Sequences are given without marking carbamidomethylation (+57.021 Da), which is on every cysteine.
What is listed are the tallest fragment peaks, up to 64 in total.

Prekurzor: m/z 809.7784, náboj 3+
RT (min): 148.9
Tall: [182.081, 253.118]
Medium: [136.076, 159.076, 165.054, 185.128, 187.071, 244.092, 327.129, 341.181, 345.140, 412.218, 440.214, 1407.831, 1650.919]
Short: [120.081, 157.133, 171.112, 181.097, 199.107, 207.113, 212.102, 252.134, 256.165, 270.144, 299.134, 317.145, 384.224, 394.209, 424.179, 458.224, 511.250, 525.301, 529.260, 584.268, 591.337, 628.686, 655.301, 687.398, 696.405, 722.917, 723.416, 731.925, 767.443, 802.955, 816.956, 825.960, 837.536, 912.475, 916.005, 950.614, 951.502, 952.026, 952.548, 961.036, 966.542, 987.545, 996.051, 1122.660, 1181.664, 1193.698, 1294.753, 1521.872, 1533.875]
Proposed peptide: DAGTIAGLNVLRIINEPTAAAIAY [high, 99%]
Modified residues: none | Formula: C108H179N29O34 | Calculated mass: 2426.3169 Da | Mass error: -1.5 ppm | Matched intensity: 75% | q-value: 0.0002 | Protein match: Heat shock cognate 71 kDa protein (HSPA8, P11142) | Organism: Homo sapiens | Measured neutral mass: 2426.313 Da | Termini: one end was not made by the enzyme | Order not fixed by the main ion series: D1-A2, G7-V10, L11-R12, P17-A20, A21-I22
Annotated peaks: imm Y (136.076), internal-IA-CO (157.133), a2 (159.076), internal-GL (171.112), internal-PT-H2O (181.097), y1 (182.081), internal-IA (185.128), b2 (187.071), internal-PT (199.107), b3 (244.092), internal-PTA-H2O (252.134), y2 (253.118), internal-AAI (256.165), internal-PTA (270.144), a4 (317.145), b4-H2O (327.129), internal-PTAA (341.181), b4 (345.140), internal-GLNV (384.224), internal-PTAAA (412.218), b5-H2O (440.214), b5 (458.224), b6-H2O (511.250), internal-PTAAAI (525.301), b6 (529.260), b12 2+ (591.337), b16-H2O 2+ (816.956), b16 2+ (825.960), b10 (912.475), b18-H2O 2+ (916.005), b20 2+ (996.051), b12 (1181.664), b13 (1294.753), b14 (1407.831), b15 (1521.872), b16 (1650.919)

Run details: Source species: Homo sapiens. Recorded for this sample: material: brain; extract: sarkosyl-insoluble fraction; method: label-free LC-MS/MS, Q Exactive Plus. Proteins were digested with trypsin. Fragmentation method: HCD.